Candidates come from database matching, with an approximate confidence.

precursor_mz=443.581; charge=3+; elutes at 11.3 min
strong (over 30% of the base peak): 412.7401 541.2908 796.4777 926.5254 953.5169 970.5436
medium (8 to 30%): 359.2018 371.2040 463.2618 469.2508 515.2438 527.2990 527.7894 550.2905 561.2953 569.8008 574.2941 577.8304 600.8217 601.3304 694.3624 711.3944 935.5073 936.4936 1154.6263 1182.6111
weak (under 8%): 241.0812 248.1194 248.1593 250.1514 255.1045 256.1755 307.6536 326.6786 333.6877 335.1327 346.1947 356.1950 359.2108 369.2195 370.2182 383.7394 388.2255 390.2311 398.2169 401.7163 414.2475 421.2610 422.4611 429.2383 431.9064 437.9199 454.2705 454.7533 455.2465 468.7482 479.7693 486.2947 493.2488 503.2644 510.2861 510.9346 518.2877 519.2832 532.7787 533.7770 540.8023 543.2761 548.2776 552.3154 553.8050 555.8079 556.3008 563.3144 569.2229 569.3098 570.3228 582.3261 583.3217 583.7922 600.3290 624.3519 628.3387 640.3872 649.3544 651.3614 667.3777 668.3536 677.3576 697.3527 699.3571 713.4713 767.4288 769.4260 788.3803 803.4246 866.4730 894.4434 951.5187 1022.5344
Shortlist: {"RVDRPSLEQTK": "very high, 99%"}
Elemental formula: C55H97N19O19
Intensity explained: 41%
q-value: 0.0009
Ions assigned:
y2 +TK	248.16
y7++	401.72
y8++ +R	479.77
b2 +RV	256.18
b3 +D	371.20
b4 +R	527.30
b5 +P	624.35
b6 +S	711.39
b6++	356.20
b7++ +L	412.74
b8 +E	953.52
b9++ +Q	541.29
b10 +T	1182.61
y5-H2O	600.33
y5-NH3	601.33
y10-H2O	1154.63
b4-NH3	510.29
b6-NH3	694.36
b8-H2O	935.51
b8-NH3	936.49
b8-NH3++	468.75
b9-NH3++	532.78

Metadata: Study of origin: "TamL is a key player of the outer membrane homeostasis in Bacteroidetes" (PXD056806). The sample material stems from Flavobacterium johnsoniae. Sample details: medium: CYE medium. Cleaved with trypsin. Mass spectrometer used: timsTOF Pro.